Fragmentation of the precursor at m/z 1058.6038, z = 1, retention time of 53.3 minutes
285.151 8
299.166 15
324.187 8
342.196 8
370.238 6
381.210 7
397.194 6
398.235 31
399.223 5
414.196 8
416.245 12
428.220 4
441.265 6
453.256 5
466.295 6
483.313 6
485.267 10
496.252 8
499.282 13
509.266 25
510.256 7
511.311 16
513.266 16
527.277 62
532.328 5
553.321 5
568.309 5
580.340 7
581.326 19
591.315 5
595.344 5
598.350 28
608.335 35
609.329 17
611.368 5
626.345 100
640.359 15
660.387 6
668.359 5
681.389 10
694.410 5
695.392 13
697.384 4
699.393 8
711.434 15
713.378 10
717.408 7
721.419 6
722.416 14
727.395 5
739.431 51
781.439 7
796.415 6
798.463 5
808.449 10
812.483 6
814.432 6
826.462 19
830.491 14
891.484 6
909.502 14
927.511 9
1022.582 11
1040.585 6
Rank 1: EVIGQVLSTL
Reliability: confident
PTMs: none | Formula: C47H83N11O16 | Calculated monoisotopic mass: 1057.6019 Da | Error: -5.1 ppm | Intensity explained: 65% | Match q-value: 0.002 | Taxon: Homo sapiens | Order not shown by the fragments: E1-V2
Fragment ions:
285.151  int(GQV)
299.166  int(IGQ)
342.196  b3
398.235  int(VIGQ)
399.223  b4
499.282  a5
509.266  b5-H2O
510.256  b5-NH3
527.277  b5
532.328  y5
598.350  a6
608.335  b6-H2O
609.329  b6-NH3
626.345  b6
660.387  y6
699.393  y7-H2O
711.434  a7
717.408  y7
721.419  b7-H2O
739.431  b7
798.463  a8
808.449  b8-H2O
812.483  y8-H2O
826.462  b8
830.491  y8
909.502  b9-H2O
927.511  b9
1040.585  precursor-H2O

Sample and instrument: The material is from Homo sapiens. Recorded for this sample: material: pleural effusion cells; clinical group: epithelioid malignant pleural mesothelioma; extract: HLA class I peptides (W6/32 immunoprecipitation). Digestion: none; peptides measured without protease treatment. Instrument | Bruker Daltonics timsTOF series.